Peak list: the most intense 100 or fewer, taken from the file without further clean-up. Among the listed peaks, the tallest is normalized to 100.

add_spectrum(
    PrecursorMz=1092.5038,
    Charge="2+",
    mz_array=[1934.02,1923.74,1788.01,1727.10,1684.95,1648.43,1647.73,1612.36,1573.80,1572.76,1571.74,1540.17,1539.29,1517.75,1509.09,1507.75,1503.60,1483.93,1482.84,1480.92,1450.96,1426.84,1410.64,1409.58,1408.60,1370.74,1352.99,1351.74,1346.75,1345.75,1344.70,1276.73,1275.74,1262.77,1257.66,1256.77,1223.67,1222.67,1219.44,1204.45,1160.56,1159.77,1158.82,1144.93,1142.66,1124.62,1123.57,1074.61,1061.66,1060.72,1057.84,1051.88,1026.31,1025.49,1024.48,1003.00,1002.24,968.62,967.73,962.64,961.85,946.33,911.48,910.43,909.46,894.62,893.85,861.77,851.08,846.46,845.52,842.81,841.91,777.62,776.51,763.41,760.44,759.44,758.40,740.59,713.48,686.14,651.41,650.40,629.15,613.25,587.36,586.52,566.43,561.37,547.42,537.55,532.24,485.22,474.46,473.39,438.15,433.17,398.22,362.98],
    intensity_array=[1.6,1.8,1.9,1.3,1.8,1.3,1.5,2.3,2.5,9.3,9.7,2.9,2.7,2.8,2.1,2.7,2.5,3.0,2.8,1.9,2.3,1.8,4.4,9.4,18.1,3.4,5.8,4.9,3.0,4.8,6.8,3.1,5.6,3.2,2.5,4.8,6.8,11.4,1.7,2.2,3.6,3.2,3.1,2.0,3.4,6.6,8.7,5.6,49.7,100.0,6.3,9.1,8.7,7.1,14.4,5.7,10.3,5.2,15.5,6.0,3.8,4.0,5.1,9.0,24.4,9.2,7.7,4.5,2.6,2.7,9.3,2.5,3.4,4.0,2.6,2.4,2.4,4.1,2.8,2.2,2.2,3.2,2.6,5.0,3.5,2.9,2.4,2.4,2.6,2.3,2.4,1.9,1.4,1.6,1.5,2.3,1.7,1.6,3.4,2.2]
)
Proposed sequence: SYFSQYGEVVDC[Carbamidomethyl]VIM[Oxidation]KDK
Estimated confidence: firm
Also possible: none found
PTMs: carbamidomethylation on C12 and oxidation on M15 | Elemental formula: C96H146N22O32S2 | Intensity explained: 32% | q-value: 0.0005 | From protein: DAZ-associated protein 1 (DAZAP1, Q96EP5) | Location: 28-45 | Precursor neutral mass: 2182.993 Da
Matched peaks: 650.40 (y5) | 909.46 (y7 +C[Carbamidomethyl]V) | 1024.48 (y8 +D) | 1123.57 (y9 +V) | 1222.67 (y10 +V) | 1351.74 (y11 +E) | 1408.60 (y12 +G) | 1571.74 (y13 +Y) | 967.73 (y16²⁺ +FSQ) | 398.22 (b3 +SYF) | 485.22 (b4 +S) | 613.25 (b5 +Q) | 1160.56 (b10) | 1647.73 (b14) | 758.40 (b6-H2O) | 759.44 (b6-NH3) | 1142.66 (b10-H2O) | 651.41 (y5 13C) | 760.44 (b6-NH3 13C) | 910.43 (y7 13C) | 1025.49 (y8 13C) | 1124.62 (y9 13C) | 1223.67 (y10 13C) | 1409.58 (y12 13C) | 1572.76 (y13 13C)

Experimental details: Species: Homo sapiens. The sample: strain: MCF-7; material: cells; extract: immunoprecipitate, in-gel trypsin digest. The proteins underwent trypsin digestion. Fragments were measured at unit resolution, so match them within 0.5 m/z.